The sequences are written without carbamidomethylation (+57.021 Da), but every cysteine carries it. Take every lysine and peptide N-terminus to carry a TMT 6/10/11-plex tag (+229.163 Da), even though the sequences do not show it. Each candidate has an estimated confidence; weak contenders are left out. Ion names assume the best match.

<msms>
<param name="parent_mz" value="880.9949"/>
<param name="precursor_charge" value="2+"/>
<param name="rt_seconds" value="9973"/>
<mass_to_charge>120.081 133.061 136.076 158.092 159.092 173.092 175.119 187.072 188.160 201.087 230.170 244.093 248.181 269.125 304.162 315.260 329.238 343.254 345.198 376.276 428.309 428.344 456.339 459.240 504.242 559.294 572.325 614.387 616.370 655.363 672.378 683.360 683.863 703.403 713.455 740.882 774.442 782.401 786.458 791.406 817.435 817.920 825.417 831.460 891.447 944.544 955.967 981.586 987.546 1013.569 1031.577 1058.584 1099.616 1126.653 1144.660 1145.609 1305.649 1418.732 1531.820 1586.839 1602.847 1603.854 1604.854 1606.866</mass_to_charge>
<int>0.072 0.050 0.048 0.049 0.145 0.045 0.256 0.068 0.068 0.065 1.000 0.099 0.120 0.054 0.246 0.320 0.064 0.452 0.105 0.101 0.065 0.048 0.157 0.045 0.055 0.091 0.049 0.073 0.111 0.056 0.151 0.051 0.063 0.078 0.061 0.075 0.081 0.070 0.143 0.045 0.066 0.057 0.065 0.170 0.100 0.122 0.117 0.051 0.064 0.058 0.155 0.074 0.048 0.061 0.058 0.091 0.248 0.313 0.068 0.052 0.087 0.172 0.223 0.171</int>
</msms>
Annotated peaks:
y(1) 175.12
y(2) 304.16
y(4) 504.24
y(7) 817.44
y(9) 987.55
y(10) 1058.58
y(11) 1145.61
y(12) 1305.65
y(13) 1418.73
b(1) 343.25
b(2) 456.34
b(3) 616.37
b(4) 703.40
b(5) 774.44
b(6) 831.46
b(7) 944.54
b(8) 1031.58
b(9) 1144.66
y(1)-NH3 158.09
b(8)-H2O 1013.57
b(9)-H2O 1126.65
a(1) 315.26
a(2) 428.34
int(AE-CO) 173.09
int(AE) 201.09
whole tag 230.17
Top candidate: IICSAGLSLLAEER [near certain]
Mods: only the fixed ones; Elemental formula: C73[13C]4H134N19[15N]O24S; Backbone bonds with an ion: 12 of 13

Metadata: The analysed material came from Homo sapiens. Sample conditions: material: lung tissue; clinical group: never-smoker lung adenocarcinoma without EGFR or ALK alteration; extract: tryptic peptides, high-pH reversed-phase fraction, global proteome; fraction: 12. The protein sample was treated with trypsin for digestion. Acquisition details: instrument Q Exactive, fragmentation HCD.